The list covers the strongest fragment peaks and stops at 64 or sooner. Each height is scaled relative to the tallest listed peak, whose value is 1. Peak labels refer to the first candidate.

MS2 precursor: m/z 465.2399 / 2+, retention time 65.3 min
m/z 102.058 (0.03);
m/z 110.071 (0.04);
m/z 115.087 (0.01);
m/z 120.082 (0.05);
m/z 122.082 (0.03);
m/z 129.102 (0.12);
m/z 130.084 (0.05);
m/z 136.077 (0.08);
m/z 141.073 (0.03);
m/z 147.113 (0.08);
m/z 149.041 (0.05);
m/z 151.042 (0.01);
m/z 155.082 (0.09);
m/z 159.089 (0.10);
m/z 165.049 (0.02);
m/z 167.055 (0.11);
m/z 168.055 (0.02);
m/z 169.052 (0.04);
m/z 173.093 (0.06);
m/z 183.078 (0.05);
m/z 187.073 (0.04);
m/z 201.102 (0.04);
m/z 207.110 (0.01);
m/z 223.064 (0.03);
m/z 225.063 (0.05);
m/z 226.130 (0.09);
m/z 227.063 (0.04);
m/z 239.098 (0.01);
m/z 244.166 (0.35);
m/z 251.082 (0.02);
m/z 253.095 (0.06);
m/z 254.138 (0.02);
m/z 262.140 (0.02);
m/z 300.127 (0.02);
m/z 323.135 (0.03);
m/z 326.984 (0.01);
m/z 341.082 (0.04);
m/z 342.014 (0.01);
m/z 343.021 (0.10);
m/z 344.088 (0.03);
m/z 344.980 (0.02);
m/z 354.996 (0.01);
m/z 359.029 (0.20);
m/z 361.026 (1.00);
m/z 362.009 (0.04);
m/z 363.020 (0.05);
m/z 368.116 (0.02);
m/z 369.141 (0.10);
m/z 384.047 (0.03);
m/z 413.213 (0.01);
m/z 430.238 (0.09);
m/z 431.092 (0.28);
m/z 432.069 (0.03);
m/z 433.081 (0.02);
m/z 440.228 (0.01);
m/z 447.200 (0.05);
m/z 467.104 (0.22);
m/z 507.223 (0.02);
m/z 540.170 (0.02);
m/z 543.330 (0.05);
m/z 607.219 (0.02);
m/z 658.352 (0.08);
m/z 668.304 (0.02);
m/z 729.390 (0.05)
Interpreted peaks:
- 147.113: y1 +K
- 244.166: y2 +P
- 430.238: y3 +W
- 543.330: y4 +L
- 658.352: y5 +D
- 729.390: y6 +A
- 129.102: y1-H2O
- 130.084: y1-NH3
- 413.213: y3-NH3
- 183.078: b2-H2O
- 369.141: b4-H2O
- 668.304: b6-H2O
- 173.093: a2
Call: EAADLWPK
Match confidence: 99%
Mods: none
Formula: C43H64N10O13
Precursor mass error: -0.2 ppm
Explained intensity: 24%
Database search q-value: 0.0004
Taxon: Paramecium tetraurelia
Neutral mass: 928.465 Da

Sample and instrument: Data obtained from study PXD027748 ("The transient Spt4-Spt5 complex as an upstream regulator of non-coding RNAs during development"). Sample source (organism): Paramecium tetraurelia. Experimental condition: material: whole-cell extract; time: beginning of sexual cycle (meiosis); medium: WGP medium, then starved; extract: anti-FLAG immunoprecipitate. The proteins had been digested by trypsin. Measurements were performed with Q Exactive as the instrument.